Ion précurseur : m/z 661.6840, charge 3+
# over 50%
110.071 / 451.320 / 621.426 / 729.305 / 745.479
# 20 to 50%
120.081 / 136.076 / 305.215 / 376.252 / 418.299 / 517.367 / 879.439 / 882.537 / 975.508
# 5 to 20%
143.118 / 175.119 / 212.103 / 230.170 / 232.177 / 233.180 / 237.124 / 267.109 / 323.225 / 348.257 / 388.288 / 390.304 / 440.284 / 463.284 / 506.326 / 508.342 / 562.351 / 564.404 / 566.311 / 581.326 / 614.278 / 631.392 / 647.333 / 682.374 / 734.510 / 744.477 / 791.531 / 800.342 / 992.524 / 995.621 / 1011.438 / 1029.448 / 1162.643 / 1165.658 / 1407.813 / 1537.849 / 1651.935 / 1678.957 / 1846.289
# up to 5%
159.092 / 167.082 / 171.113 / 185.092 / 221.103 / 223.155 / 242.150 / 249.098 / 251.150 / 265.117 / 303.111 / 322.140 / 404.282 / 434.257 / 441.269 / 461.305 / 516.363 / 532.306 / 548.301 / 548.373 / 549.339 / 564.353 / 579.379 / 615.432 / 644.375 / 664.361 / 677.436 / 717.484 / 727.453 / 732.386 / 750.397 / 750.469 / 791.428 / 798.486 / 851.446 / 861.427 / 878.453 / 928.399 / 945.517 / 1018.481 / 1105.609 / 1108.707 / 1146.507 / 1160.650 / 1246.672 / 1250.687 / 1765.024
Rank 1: [TMTpro]-ASC[Trioxidation]DAQTYGIGLK[TMTpro] (confidence 0.90)
Mods: a TMTpro tag on the N-terminus, trioxidation on C3 and a TMTpro tag on K13; Elemental formula: C72[13C]14H141N17[15N]4O29S; Monoisotopic mass: 1982.0276 Da; Precursor mass error: +1.3 ppm; Intensity explained: 32%; Backbone bonds with an ion: 12 of 12; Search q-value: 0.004; Precursor neutral mass: 1982.030 Da
Explained peaks:
- 136.076: imm(Y)
- 305.215: tag ion
- 322.140: int(TYG)
- 348.257: a1
- 376.252: b1
- 451.320: y1
- 463.284: b2
- 564.404: y2
- 614.278: b3
- 621.426: y3
- 717.484: y4-17
- 729.305: b4
- 734.510: y4
- 791.531: y5
- 800.342: b5
- 928.399: b6
- 1011.438: b7-18
- 1029.448: b7

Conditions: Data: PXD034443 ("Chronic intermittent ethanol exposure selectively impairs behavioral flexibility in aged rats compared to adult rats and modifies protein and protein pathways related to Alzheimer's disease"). Species sampled: Rattus norvegicus. Recorded for this sample: material: hippocampus; time: aged (70 weeks old at start); tmt mix: ethanol gavage and water gavage rats; fraction: 1. Proteins were subjected to digestion with trypsin. The instrument used was Q Exactive HF.